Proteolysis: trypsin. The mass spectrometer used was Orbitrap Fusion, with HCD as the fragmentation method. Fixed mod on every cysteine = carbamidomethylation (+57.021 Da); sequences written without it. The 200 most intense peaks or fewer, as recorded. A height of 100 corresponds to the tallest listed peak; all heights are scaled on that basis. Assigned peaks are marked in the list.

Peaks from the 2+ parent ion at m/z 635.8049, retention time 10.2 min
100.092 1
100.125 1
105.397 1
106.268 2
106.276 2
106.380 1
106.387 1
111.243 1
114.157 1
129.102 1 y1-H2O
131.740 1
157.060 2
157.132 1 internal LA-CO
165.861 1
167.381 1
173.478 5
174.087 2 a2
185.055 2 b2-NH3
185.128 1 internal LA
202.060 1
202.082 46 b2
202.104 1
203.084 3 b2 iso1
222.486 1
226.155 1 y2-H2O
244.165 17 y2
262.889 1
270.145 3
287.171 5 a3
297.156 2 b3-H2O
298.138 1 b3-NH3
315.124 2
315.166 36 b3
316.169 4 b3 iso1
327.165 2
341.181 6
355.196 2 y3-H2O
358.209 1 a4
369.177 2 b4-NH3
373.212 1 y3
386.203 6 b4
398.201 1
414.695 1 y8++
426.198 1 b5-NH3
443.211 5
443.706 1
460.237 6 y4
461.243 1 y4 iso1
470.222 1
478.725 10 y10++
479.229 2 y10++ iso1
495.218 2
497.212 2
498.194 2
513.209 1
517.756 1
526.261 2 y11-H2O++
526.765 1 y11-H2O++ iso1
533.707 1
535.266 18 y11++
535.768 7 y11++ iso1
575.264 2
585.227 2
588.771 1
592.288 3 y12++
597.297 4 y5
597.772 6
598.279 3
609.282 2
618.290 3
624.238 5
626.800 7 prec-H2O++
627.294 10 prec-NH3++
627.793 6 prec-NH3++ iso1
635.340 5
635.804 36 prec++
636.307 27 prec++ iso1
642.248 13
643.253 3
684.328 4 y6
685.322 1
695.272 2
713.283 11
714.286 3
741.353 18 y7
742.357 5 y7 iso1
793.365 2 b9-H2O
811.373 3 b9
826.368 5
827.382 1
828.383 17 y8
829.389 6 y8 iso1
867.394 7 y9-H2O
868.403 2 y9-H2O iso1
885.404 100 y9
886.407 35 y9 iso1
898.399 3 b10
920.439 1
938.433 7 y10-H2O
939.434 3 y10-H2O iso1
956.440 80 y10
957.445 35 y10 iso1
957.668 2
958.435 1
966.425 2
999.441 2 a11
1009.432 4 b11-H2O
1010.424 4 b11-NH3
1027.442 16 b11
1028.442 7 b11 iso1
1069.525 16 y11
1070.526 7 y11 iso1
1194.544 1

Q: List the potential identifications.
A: SNLAGSGSHSEPK
Confidence: near certain
Alternative assignments: -

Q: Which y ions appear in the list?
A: y2, y3, y4, y5, y6, y7, y8, y9, y10, y11 and y12.

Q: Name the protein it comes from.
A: Reticulon-like protein (rtn1, B6JZ25), residues 66 to 78.

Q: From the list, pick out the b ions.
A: b2, b3, b4, b9, b10 and b11.